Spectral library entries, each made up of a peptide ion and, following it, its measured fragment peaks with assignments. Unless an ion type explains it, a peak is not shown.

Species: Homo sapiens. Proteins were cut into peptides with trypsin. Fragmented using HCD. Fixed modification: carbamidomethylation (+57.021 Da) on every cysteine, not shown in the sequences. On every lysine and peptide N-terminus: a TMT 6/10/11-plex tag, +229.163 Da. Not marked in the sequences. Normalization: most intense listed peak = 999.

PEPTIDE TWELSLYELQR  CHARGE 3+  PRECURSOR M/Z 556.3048
136.076/605 "immonium Y",
158.093/40 "y_1-NH3+",
159.092/105 "immonium W",
173.129/175 "int. LS-CO",
175.119/318 "y_1+",
201.124/62 "int. LS",
230.170/215 "cleaved tag",
242.150/66 "int. LQ",
249.160/56 "int. LY-CO",
265.118/118 "int. YE-CO",
277.155/37 "int. LY",
286.151/159 "y_2-NH3+",
293.114/130 "int. YE",
303.177/77 "y_2+",
303.224/46 "a_1+",
331.218/179 "b_1+",
399.235/55 "y_3-NH3+",
406.197/32 "int. LYE",
416.262/259 "y_3+",
489.301/71 "a_2+",
517.297/285 "b_2+",
527.295/47 "y_4-H2O+",
528.279/33 "y_4-NH3+",
545.305/359 "y_4+",
618.346/262 "a_3+",
646.340/999 "b_3+",
691.346/47 "y_5-NH3+",
708.368/649 "y_5+",
731.429/53 "a_4+",
759.424/288 "b_4+",
818.461/61 "a_5+",
821.453/182 "y_6+",
828.445/367 "b_5-H2O+",
846.457/255 "b_5+",
890.469/29 "y_7-H2O+",
908.482/208 "y_7+",
941.538/29 "b_6-H2O+",
959.542/38 "b_6+"
Estimated probability: 99%

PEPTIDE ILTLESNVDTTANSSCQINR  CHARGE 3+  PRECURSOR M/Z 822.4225
158.093/96 "y_1-NH3+",
175.119/295 "y_1+",
230.170/999 "cleaved tag",
289.161/60 "y_2+",
343.253/72 "b_1+",
456.338/105 "b_2+",
539.376/75 "b_3-H2O+",
557.387/207 "b_3+",
670.469/239 "b_4+",
771.518/58 "a_5+",
777.372/112 "y_6+",
799.511/374 "b_5+",
864.401/111 "y_7+",
868.539/78 "b_6-H2O+",
886.543/126 "b_6+",
978.439/269 "y_8+",
1000.595/183 "b_7+",
1049.476/183 "y_9+",
1099.667/59 "b_8+",
1150.532/92 "y_10+",
1366.606/131 "y_12+"
Estimated probability: 99%

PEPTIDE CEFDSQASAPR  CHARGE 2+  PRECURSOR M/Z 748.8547
112.087/142 "immonium R-NH3",
158.093/126 "y_1-NH3+",
175.119/351 "y_1+",
216.098/73 "int. SQ",
230.170/674 "cleaved tag",
255.145/749 "y_2-NH3+",
272.172/474 "y_2+",
326.183/95 "y_3-NH3+",
343.210/134 "y_3+",
362.206/248 "a_1+",
390.202/275 "b_1+",
430.240/93 "y_4+",
491.248/148 "a_2+",
501.277/105 "y_5+",
519.243/357 "b_2+",
629.336/95 "y_6+",
666.314/186 "b_3+",
716.370/999 "y_7+",
739.852/138 "parent-H2O++",
740.342/55 "parent-NH3++",
781.340/811 "b_4+",
831.398/108 "y_8+",
850.363/63 "b_5-H2O+",
868.374/201 "b_5+",
968.434/125 "a_6+",
978.469/256 "y_9+",
996.432/328 "b_6+",
1067.472/176 "b_7+",
1107.509/226 "y_10+",
1136.491/138 "b_8-H2O+",
1154.500/158 "b_8+",
1197.538/68 "a_9+",
1207.516/74 "b_9-H2O+",
1225.532/110 "b_9+"
Estimated probability: 99%